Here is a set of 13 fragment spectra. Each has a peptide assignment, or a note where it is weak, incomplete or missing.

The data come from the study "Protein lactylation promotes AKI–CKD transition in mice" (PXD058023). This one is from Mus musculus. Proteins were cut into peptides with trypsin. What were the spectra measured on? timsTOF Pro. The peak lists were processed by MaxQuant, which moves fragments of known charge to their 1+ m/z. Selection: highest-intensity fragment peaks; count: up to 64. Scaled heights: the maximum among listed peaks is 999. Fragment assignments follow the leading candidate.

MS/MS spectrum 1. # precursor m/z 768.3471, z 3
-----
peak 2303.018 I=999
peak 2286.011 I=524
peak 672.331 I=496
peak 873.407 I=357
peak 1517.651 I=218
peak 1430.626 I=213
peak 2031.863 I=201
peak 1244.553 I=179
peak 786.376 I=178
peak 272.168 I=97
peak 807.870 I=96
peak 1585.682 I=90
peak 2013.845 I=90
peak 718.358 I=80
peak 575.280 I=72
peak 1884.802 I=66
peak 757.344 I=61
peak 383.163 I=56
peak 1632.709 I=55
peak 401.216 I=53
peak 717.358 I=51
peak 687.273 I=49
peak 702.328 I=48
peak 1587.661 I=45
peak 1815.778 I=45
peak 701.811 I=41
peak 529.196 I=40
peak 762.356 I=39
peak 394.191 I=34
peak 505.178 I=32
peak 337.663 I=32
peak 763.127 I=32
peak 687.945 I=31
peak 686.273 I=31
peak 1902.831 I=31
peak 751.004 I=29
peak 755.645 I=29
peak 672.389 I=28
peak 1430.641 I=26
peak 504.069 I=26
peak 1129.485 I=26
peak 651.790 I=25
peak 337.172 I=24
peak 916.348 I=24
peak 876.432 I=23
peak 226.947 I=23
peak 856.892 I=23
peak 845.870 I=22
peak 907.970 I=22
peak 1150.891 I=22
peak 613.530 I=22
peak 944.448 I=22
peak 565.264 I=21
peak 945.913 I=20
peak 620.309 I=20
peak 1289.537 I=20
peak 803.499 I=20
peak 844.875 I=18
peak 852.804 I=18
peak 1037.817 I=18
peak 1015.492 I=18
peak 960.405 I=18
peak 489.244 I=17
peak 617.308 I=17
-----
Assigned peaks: 272.168 (y2 +PR), 401.216 (y3 +E), 575.280 (y5 +SS), 672.331 (y6 +P), 786.376 (y7 +N), 873.407 (y8 +S), 1289.537 (y11 +DDW), 717.358 (b5), 565.264 (b9++), 1244.553 (b10 +D), 1430.626 (b11 +W), 1517.651 (b12 +S), 1815.778 (b15 +NPS), 1902.831 (b16 +S), 2031.863 (b17 +E), 1884.802 (b16-H2O), 2013.845 (b17-H2O), 762.356 (precursor-H2O+++), 2303.018 (precursor)
Call: HYK[+86.0368]TTPEADDWSNPSSEPR (highly likely)
Precursor mass error: +2.5 ppm
Protein match: [Pyruvate dehydrogenase (acetyl-transferring)] kinase isozyme 3, mitochondrial (Pdk3, Q922H2)
Protein positions: 379-397
Observed mass: 2302.019 Da
Order taken from the database: H1-T5, P6-A8, P18-R19

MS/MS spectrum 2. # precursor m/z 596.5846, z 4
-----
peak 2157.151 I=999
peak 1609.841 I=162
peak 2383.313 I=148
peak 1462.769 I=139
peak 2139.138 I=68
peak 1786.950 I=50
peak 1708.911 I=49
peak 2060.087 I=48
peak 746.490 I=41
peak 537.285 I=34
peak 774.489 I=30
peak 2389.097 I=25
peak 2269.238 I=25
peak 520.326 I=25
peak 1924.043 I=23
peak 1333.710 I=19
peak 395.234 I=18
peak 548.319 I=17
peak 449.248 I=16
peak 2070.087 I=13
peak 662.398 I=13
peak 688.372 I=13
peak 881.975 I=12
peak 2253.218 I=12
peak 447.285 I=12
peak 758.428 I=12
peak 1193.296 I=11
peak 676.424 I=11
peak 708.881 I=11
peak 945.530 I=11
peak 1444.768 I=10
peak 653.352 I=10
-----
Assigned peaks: 395.234 (y3 +FTK), 1462.769 (y13), 1609.841 (y14 +F), 537.285 (y14+++), 1708.911 (y15 +V), 2060.087 (y17 +HK[+86.0368]), 2157.151 (y18 +P), 774.489 (b6), 1444.768 (y13-H2O), 2139.138 (y18-H2O), 2253.218 (y19-NH3), 746.490 (a6), 2383.313 (precursor), 548.319 (int. PHK[+86.0368]V)
Call: LLPHK[+86.0368]VFEGNRPTNSIVFTK (about even)
Observed mass: 2382.309 Da

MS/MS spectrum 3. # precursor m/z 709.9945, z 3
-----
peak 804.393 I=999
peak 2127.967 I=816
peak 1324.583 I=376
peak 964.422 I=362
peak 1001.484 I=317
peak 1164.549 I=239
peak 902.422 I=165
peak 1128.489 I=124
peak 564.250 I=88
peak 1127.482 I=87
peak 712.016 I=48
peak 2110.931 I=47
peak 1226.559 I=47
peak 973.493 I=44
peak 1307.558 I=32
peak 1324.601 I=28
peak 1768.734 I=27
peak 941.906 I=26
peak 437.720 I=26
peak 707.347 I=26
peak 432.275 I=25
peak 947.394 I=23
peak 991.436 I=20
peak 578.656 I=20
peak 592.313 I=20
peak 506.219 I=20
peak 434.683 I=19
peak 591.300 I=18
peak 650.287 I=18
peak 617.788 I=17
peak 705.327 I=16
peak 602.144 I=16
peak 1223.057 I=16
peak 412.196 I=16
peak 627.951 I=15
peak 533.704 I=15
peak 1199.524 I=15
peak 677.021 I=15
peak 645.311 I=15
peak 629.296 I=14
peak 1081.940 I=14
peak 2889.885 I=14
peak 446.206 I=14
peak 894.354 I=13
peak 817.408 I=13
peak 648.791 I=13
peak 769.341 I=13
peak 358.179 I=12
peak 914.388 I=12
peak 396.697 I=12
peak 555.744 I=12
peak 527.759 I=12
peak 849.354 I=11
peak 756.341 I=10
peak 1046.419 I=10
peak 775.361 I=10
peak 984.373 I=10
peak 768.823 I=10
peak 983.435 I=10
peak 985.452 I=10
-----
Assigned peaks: 432.275 (y3 +AK[+86.0368]K), 592.313 (y4 +C[+57.0215]), 707.347 (y5 +D), 804.393 (y6 +P), 964.422 (y7 +C[+57.0215]), 1127.482 (y8 +Y), 564.250 (y8++), 1226.559 (y9 +V), 627.951 (y14+++), 645.311 (b5), 902.422 (b7 +EQ), 1001.484 (b8 +V), 1164.549 (b9 +Y), 1324.583 (b10 +C[+57.0215]), 768.823 (b12++ +PD), 991.436 (b15++ +C[+57.0215]AK[+86.0368]), 947.394 (y7-NH3), 555.744 (y8-NH3++), 756.341 (b6-H2O), 1307.558 (b10-NH3), 973.493 (a8), 2127.967 (precursor), 446.206 (int. C[+57.0215]AK[+86.0368])
Call: FVFHNEQVYC[+57.0215]PDC[+57.0215]AK[+86.0368]K (highly likely)
Precursor mass error: +3.0 ppm
Protein match: Four and a half LIM domains protein 1 (Fhl1, P97447)
Protein positions: 264-279
Observed mass: 2126.962 Da
Order taken from the database: F1-V2, F3-N5, E6-Q7, A14-K15

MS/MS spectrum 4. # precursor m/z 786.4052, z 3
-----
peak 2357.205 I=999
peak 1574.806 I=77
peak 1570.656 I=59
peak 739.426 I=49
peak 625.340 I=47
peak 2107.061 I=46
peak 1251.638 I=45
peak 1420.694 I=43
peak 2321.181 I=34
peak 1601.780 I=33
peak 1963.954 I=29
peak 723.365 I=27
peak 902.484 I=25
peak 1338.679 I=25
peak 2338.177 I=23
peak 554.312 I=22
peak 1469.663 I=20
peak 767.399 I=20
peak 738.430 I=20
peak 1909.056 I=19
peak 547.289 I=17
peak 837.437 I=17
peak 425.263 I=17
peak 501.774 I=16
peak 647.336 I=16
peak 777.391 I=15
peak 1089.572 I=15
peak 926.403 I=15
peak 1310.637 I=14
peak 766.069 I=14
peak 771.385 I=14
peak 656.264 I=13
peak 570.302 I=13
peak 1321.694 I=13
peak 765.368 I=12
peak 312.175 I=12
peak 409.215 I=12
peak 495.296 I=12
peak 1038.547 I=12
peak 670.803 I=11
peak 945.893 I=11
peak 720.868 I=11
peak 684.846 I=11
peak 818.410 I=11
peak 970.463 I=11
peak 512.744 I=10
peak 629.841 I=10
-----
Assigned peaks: 312.175 (y2 +HR), 425.263 (y3 +I), 554.312 (y4 +E), 625.340 (y5 +A), 738.430 (y6 +L), 501.774 (y8++ +TY), 1089.572 (y9 +S), 767.399 (y12++ +K[+86.0368]TE), 2107.061 (y17), 723.365 (b6), 1038.547 (b8 +TK[+86.0368]), 570.302 (b9++ +T), 1601.780 (b13-H2O), 2357.205 (precursor)
Call: HLETELTK[+86.0368]TESTYLAEIHR (about even)
Observed mass: 2356.194 Da

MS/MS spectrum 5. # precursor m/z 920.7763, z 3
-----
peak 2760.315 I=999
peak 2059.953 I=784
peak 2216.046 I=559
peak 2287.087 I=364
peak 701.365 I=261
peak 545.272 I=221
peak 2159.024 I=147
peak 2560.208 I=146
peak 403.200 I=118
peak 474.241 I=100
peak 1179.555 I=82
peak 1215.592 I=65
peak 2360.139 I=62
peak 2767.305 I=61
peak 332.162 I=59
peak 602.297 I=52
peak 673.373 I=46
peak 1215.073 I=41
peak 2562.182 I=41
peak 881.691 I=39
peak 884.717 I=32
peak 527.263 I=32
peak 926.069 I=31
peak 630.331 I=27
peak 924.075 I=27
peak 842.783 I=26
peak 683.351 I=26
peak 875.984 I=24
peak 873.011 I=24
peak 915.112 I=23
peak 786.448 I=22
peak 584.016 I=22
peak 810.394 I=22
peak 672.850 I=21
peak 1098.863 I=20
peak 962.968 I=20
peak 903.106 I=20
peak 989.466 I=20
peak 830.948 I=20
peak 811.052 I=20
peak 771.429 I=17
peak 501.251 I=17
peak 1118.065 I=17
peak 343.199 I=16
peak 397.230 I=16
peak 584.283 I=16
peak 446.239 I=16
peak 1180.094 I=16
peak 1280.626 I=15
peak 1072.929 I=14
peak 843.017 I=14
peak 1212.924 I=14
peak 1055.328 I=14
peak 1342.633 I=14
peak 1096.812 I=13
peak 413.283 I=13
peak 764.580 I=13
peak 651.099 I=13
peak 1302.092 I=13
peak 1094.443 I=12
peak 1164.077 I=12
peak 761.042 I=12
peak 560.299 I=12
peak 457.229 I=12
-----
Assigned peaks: 2059.953 (y17), 2159.024 (y18 +V), 2216.046 (y19 +G), 2287.087 (y20 +A), 1179.555 (y21++ +A), 1215.073 (y22++ +A), 810.394 (y22+++), 2560.208 (y23 +M), 332.162 (b3 +SIM), 403.200 (b4 +A), 474.241 (b5 +A), 545.272 (b6 +A), 602.297 (b7 +G), 701.365 (b8 +V), 527.263 (b6-H2O), 584.283 (b7-H2O), 683.351 (b8-H2O), 673.373 (a8), 915.112 (precursor-NH3+++), 2760.315 (precursor)
Call: SIMAAAGVPVVEGYHGK[+72.0211]DQSDQC[+57.0215]LR (less likely)
Observed mass: 2759.307 Da

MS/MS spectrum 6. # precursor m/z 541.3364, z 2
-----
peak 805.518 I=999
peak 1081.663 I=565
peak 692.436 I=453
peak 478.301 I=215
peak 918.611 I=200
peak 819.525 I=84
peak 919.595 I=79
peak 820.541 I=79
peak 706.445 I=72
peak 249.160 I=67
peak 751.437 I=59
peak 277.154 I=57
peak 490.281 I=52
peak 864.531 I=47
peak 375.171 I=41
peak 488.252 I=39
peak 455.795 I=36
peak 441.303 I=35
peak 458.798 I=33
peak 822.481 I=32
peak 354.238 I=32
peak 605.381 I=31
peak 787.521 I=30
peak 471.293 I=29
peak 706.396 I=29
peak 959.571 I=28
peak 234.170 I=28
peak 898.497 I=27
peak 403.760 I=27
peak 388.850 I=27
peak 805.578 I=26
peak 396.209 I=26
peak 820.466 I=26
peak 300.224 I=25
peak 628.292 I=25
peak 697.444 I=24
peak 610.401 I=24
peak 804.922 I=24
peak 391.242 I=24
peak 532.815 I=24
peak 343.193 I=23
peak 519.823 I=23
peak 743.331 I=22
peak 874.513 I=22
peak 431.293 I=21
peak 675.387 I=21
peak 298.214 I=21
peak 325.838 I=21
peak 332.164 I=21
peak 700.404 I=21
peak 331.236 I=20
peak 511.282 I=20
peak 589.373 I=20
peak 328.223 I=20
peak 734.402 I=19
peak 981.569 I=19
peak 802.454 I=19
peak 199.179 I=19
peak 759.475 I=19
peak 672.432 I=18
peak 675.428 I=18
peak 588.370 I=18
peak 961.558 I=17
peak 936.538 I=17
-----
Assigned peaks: 331.236 (y3 +LAK), 478.301 (y4 +F), 692.436 (y5 +K[+86.0368]), 805.518 (y6 +I), 918.611 (y7 +L), 277.154 (b2 +YL), 751.437 (b5 +IK[+86.0368]F), 864.531 (b6 +L), 734.402 (b5-NH3), 249.160 (a2), 532.815 (precursor-NH3++), 1081.663 (precursor), 328.223 (int. IK[+86.0368])
Call: YLIK[+86.0368]FLAK (highly likely)
Precursor mass error: -0.1 ppm
Protein match: Rho GTPase-activating protein 17 (Arhgap17, Q3UIA2)
Protein positions: 377-384
Observed mass: 1080.658 Da
Order taken from the database: A7-K8

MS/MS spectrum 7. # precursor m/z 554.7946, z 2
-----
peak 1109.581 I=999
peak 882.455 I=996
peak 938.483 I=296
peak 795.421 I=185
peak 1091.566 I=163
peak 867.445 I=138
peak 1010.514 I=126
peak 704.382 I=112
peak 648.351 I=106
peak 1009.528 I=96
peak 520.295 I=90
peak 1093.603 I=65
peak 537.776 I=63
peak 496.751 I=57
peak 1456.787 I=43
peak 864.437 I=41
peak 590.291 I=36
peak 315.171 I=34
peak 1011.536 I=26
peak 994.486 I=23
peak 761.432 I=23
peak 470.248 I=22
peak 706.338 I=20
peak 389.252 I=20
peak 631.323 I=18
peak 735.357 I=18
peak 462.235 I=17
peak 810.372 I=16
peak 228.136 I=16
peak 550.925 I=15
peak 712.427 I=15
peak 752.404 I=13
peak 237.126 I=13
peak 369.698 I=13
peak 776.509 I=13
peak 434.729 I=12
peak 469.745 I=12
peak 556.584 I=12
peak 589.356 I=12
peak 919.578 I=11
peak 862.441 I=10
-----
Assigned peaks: 589.356 (y4), 704.382 (y5 +D), 867.445 (y6 +Y), 938.483 (y7 +A), 469.745 (y7++), 1009.528 (y8 +A), 496.751 (y8-NH3++)
Call: VAAYDKLEK[+72.0211] (about even); or VAAYDK[+72.0211]LEK (less likely)
Same sequence; the site is what is uncertain.
Observed mass: 1107.575 Da

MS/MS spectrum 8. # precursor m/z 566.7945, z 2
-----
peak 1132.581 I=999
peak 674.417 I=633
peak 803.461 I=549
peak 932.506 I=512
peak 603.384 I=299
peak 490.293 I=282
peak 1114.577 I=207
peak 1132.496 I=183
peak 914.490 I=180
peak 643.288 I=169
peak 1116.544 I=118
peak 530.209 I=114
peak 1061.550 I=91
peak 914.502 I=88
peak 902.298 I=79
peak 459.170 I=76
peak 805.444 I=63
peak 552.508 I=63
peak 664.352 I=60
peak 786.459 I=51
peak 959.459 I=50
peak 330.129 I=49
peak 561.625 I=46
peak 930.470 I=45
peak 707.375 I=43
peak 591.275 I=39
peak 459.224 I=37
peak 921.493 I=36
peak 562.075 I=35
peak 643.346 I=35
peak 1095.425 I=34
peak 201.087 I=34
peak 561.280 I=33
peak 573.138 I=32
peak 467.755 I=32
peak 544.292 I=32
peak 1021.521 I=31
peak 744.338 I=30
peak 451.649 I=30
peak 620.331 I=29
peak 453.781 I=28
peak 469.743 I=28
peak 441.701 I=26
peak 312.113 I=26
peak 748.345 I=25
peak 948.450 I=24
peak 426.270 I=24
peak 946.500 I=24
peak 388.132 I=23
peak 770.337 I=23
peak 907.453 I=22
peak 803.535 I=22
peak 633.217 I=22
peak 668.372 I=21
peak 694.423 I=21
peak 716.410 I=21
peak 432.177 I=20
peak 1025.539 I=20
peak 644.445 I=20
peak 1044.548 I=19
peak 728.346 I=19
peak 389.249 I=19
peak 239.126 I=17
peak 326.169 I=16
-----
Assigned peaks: 389.249 (y2 +K[+86.0368]R), 490.293 (y3 +T), 603.384 (y4 +L), 674.417 (y5 +A), 803.461 (y6 +E), 932.506 (y7 +E), 1061.550 (y8 +E), 201.087 (b2 +AE), 330.129 (b3 +E), 459.170 (b4 +E), 530.209 (b5 +A), 643.288 (b6 +L), 744.338 (b7 +T), 914.490 (y7-H2O), 312.113 (b3-H2O), 1132.581 (precursor), 388.132 (int. EEE)
Call: AEEEALTK[+86.0368]R (highly likely)
Precursor mass error: -2.4 ppm
Protein match: Cingulin-like protein 1 (Cgnl1, Q6AW69)
Protein positions: 1023-1031
Observed mass: 1131.574 Da
Order taken from the database: K8-R9

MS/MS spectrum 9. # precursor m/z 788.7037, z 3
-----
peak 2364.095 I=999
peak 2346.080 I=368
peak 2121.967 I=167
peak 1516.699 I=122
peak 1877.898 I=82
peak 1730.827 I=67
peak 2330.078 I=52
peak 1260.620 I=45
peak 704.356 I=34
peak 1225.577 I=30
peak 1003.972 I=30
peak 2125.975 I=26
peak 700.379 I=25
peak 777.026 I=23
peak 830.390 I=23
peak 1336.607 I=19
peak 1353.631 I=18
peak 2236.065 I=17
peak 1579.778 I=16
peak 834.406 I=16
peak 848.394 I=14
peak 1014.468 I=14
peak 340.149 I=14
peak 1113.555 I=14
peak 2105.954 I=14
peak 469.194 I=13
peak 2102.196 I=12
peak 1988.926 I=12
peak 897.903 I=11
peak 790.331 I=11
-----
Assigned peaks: 700.379 (y6), 1225.577 (y10), 1353.631 (y11 +Q), 1516.699 (y12 +Y), 1730.827 (y13 +K[+86.0368]), 1877.898 (y14 +F), 1003.972 (y15++ +E), 2121.967 (y16 +D), 1336.607 (y11-NH3), 1988.926 (y15-H2O), 340.149 (b3-H2O), 469.194 (b4-H2O), 830.390 (b6-H2O), 2364.095 (precursor)
Call: ELDEFK[+86.0368]YQHEQMSISHTR (about even)
Observed mass: 2363.089 Da

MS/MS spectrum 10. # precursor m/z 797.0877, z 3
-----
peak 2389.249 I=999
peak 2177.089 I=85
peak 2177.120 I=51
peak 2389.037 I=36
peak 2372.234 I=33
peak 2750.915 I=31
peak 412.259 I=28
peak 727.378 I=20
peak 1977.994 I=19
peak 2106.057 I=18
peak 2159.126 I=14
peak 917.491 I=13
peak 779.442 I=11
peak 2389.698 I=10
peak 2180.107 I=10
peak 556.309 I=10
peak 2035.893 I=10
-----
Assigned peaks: 917.491 (y16++), 1977.994 (y18 +GS), 2106.057 (y19 +Q), 2177.089 (y20 +A), 412.259 (b4), 556.309 (b6 +GS), 2159.126 (y20-H2O), 2389.249 (precursor)
Call: LVAQGSPPLK[+72.0211]EWQSLAGPHSSK (less likely)
Observed mass: 2388.241 Da

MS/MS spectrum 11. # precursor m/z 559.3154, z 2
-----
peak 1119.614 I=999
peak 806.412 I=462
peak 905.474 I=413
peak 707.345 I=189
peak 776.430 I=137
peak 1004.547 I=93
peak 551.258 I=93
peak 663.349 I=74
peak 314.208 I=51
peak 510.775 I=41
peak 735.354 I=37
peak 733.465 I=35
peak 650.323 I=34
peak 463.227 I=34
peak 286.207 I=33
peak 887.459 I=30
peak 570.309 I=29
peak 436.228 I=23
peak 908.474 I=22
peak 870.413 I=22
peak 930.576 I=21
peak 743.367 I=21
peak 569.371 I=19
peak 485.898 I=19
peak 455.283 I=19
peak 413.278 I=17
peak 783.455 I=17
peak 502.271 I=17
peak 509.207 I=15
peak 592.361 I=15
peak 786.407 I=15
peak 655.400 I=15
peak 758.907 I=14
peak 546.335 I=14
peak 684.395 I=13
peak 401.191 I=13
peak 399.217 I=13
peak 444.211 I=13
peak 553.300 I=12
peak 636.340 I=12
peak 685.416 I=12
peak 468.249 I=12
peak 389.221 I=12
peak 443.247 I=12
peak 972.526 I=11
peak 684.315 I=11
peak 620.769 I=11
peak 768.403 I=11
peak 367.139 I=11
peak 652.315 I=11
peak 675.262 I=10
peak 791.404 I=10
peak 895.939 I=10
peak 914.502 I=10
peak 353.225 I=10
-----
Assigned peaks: 463.227 (y4), 663.349 (y5 +K[+72.0211]), 776.430 (y6 +L), 905.474 (y7 +E), 1004.547 (y8 +V), 455.283 (b4), 655.400 (b5 +K[+72.0211]), 783.455 (b6 +Q), 914.502 (b7 +M), 887.459 (y7-H2O), 314.208 (a3), 443.247 (int. ELK[+72.0211])
Call: LVELK[+72.0211]QMGK (highly likely)
Precursor mass error: -4.5 ppm
Protein match: Pyruvate dehydrogenase protein X component, mitochondrial (Pdhx, Q8BKZ9)
Protein positions: 219-227
Observed mass: 1116.616 Da
Order taken from the database: G8-K9

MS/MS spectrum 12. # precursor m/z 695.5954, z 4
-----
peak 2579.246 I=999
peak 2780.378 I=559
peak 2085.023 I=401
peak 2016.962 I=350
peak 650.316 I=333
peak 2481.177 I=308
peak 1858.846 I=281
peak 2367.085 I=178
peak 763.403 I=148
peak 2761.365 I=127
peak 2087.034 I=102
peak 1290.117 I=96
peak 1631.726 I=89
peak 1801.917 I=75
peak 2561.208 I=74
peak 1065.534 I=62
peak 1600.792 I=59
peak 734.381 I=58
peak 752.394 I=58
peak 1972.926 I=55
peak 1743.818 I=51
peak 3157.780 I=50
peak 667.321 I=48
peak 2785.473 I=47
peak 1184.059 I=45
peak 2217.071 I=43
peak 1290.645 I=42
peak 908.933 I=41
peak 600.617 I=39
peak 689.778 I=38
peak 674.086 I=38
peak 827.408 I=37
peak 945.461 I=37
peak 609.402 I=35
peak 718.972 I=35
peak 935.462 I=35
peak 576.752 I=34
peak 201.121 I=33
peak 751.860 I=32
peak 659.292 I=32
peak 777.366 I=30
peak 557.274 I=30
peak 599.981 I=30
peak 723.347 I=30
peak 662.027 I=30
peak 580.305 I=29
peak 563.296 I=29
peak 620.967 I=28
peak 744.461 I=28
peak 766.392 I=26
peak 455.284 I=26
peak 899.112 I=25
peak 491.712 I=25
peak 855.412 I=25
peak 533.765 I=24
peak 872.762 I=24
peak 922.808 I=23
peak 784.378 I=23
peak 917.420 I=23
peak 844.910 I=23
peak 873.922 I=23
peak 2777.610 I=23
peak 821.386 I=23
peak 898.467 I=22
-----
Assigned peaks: 563.296 (y5), 650.316 (y6 +S), 763.403 (y7 +L), 2367.085 (y19), 1184.059 (y19++), 827.408 (y20+++ +L), 2579.246 (y21 +V), 1290.117 (y21++), 201.121 (b2 +SL), 2016.962 (b16), 1065.534 (b17++ +L), 2217.071 (b18 +S), 2561.208 (y21-H2O), 609.402 (b5-H2O), 935.462 (b15-H2O++)
Call: SLVLK[+86.0368]FHTVRDEEC[+57.0215]SELSMVADK (about even)
Observed mass: 2778.352 Da

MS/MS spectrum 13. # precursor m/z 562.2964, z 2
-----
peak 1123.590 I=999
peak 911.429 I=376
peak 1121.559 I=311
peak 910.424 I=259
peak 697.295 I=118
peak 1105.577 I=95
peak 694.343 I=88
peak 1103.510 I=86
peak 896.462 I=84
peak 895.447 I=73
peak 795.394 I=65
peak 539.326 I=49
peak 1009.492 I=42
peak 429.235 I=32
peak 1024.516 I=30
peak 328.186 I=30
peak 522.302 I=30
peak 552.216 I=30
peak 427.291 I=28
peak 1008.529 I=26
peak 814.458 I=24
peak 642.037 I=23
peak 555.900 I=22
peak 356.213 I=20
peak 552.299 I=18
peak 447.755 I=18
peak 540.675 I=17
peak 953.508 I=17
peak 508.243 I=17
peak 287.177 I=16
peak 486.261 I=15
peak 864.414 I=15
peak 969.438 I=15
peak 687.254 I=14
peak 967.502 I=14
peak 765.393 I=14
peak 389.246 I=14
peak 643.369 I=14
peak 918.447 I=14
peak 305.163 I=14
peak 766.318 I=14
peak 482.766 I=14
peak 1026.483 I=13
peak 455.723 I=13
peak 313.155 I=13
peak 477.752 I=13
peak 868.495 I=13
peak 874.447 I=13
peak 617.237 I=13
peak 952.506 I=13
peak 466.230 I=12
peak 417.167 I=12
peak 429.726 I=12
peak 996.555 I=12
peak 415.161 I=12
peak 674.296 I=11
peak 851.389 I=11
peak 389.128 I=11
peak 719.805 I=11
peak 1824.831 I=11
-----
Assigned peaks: 522.302 (y3 +K[+72.0211]FR), 694.343 (y5 +GD), 795.394 (y6 +T), 910.424 (y7 +D), 455.723 (y7++), 1009.492 (y8 +V), 328.186 (b3 +LVD), 429.235 (b4 +T), 486.261 (b5 +G), 305.163 (y2-NH3), 466.230 (b8-NH3++), 911.429 (y7 isotope)
Call: LVDTGDK[+72.0211]FR as its M+1 isotope (highly likely)
Protein match: Spectrin beta chain, non-erythrocytic 1 (Sptbn1, Q62261)
Protein positions: 1907-1915
Observed mass: 1122.578 Da (M+1 peak)
Order taken from the database: K7-R9